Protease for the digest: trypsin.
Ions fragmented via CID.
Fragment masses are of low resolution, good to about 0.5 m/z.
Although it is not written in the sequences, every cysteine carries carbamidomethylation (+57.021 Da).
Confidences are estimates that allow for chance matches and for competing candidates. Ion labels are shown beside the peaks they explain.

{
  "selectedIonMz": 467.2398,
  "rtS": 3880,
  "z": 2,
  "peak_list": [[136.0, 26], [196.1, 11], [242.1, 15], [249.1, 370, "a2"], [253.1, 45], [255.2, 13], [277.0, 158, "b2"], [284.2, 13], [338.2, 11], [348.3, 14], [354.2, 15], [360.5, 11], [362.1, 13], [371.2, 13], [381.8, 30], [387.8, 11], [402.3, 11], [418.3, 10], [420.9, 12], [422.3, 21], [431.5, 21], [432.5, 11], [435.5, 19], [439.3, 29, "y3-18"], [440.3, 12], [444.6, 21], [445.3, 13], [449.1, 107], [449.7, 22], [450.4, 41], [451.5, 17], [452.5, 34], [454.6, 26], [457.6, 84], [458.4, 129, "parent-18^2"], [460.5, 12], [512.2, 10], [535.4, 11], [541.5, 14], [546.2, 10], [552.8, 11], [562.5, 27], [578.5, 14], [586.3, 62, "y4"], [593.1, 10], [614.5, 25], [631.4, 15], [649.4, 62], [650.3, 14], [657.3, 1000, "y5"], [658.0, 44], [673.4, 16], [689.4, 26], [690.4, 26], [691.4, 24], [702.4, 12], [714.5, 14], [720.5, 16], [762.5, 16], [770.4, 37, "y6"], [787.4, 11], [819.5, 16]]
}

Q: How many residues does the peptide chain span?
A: 7 residues in total.

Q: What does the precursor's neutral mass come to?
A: By the relation M = (m/z − 1.00728) × 2, M is 932.465 Da.

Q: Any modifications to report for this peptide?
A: None to report.

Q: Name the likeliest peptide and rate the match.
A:
1) YIAEFYK, 95%

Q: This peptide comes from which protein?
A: Peptidase M20 dimerisation domain-containing protein (NWMN_0047, A0A0H3K5J0), residues 42 to 48.

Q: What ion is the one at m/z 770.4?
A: m/z 770.4: y6, the last 6 residues (IAEFYK), charge 1+.

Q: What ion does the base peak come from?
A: Ion: y5. m/z: 657.3. Corresponds to the last 5 residues (AEFYK), charge 1+.